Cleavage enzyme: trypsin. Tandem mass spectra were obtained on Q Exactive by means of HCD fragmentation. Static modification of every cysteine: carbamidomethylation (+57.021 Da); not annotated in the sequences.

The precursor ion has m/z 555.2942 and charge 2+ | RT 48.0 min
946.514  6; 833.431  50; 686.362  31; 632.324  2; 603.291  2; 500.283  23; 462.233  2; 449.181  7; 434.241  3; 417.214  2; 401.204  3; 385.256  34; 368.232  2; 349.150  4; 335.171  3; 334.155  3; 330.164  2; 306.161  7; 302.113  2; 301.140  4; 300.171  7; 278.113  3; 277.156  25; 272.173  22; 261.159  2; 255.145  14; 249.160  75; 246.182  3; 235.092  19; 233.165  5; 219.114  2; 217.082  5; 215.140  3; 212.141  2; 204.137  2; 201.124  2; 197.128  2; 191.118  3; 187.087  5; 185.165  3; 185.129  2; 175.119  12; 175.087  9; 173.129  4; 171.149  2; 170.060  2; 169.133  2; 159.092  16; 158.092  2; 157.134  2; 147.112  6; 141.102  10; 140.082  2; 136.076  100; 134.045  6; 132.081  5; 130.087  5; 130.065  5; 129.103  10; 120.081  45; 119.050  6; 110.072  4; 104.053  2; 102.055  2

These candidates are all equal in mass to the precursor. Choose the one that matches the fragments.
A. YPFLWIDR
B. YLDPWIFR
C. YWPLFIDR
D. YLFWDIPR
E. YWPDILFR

Best fit: D
The b and y ions that match come to 2 for A, 5 for B, 2 for C, 9 for D and 2 for E.

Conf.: very high
What each peak is: y1 (175.119); y2 (272.173); y3 (385.256); y4 (500.283); y5 (686.362); y6 (833.431); y6²⁺ (417.214); y7 (946.514); b2 (277.156); y1-NH3 (158.092); y2-NH3 (255.145); y3-NH3 (368.232); y5-NH3²⁺ (335.171); a2 (249.160); internal LF-CO (233.165); internal LF (261.159); internal WD (302.113); internal FW-CO (306.161); internal FW (334.155); internal FWD (449.181); imm. F (120.081); imm. Y (136.076); imm. W (159.092)